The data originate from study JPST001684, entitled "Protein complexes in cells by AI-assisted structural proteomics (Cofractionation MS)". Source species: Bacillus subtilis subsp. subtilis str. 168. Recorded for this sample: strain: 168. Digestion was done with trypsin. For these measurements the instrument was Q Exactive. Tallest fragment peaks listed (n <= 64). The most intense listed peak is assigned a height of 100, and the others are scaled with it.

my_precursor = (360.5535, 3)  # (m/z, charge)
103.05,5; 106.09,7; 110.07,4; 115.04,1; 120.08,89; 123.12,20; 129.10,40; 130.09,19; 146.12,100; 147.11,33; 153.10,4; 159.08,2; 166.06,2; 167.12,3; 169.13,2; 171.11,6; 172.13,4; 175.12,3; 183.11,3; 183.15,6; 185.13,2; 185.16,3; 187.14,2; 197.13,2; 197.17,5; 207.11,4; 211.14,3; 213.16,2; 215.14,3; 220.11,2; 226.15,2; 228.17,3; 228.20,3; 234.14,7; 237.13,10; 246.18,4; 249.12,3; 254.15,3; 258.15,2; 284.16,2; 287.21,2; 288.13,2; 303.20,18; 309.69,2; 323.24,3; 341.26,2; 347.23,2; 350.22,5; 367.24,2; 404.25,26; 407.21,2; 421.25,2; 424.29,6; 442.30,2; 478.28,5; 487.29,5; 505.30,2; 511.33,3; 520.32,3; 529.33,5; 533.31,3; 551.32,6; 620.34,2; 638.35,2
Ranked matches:
#1 KVLTSFTGVK (99%)
Modified residues: none
Formula: C50H86N12O14
Precursor mass error: +0.0 ppm
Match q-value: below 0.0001
Protein: UDP-N-acetylmuramoylalanine--D-glutamate ligase (murD, Q03522)
Position in protein: 304-313
Organism: Bacillus subtilis
Measured neutral mass: 1078.639 Da
Stretches of unproven order: K1-V2
Annotation:
  147.11 y(1)
  246.18 y(2)
  303.20 y(3)
  404.25 y(4)
  551.32 y(5)
  638.35 y(6)
  228.17 b(2)
  341.26 b(3)
  442.30 b(4)
  529.33 b(5)
  129.10 y(1)-H2O
  130.09 y(1)-NH3
  533.31 y(5)-H2O
  620.34 y(6)-H2O
  211.14 b(2)-NH3
  323.24 b(3)-H2O
  424.29 b(4)-H2O
  511.33 b(5)-H2O
  159.08 internal TG
  185.16 internal VL-CO
  187.14 internal LT-CO
  197.13 internal LT-H2O
  213.16 internal VL
  215.14 internal LT
  249.12 internal FT
  258.15 internal TGV
  120.08 F immonium